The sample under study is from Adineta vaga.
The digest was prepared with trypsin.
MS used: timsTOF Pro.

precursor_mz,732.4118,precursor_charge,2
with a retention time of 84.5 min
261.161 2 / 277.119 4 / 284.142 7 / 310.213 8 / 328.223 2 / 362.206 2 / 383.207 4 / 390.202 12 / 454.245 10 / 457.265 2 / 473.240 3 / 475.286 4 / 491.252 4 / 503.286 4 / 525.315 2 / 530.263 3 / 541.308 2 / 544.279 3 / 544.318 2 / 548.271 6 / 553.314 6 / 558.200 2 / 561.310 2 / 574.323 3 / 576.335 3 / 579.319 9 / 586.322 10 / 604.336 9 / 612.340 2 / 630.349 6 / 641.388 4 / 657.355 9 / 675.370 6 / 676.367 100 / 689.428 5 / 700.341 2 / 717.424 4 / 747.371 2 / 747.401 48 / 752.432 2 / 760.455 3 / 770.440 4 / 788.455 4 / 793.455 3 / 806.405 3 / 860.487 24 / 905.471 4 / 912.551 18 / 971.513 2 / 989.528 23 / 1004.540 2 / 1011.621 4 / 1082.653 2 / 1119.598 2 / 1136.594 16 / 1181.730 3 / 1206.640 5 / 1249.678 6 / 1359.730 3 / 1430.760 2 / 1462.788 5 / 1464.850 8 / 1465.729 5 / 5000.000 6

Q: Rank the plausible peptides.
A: LTLFELAPPSFTK
Posterior probability: 99%
Other candidates: -

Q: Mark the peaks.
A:
m/z 261.161: int. LF
m/z 277.119: int. FE
m/z 310.213: b3-H2O
m/z 328.223: b3
m/z 362.206: int. TLF
m/z 390.202: int. LFE
m/z 475.286: b4
m/z 491.252: int. TLFE
m/z 503.286: int. LFEL
m/z 530.263: int. PPSFT
m/z 561.310: y5-H2O
m/z 576.335: a5
m/z 579.319: y5
m/z 586.322: b5-H2O
m/z 604.336: b5
m/z 676.367: y6
m/z 689.428: a6
m/z 717.424: b6
m/z 747.401: y7
m/z 760.455: a7
m/z 770.440: b7-H2O
m/z 788.455: b7
m/z 860.487: y8
m/z 971.513: y9-H2O
m/z 989.528: y9
m/z 1136.594: y10
m/z 1249.678: y11

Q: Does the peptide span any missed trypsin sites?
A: No missed cleavages.

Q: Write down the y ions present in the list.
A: y5, y6, y7, y8, y9, y10 and y11.

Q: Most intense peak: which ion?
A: You are looking at y6 at m/z 676.367, which corresponds to the last 6 residues (PPSFTK), charge 1+.

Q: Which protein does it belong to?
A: Ig-like domain-containing protein (EDS130_LOCUS40038, A0A815Q749, Adineta ricciae), residues 2103 to 2115; it is shared, with other genes numbering 2.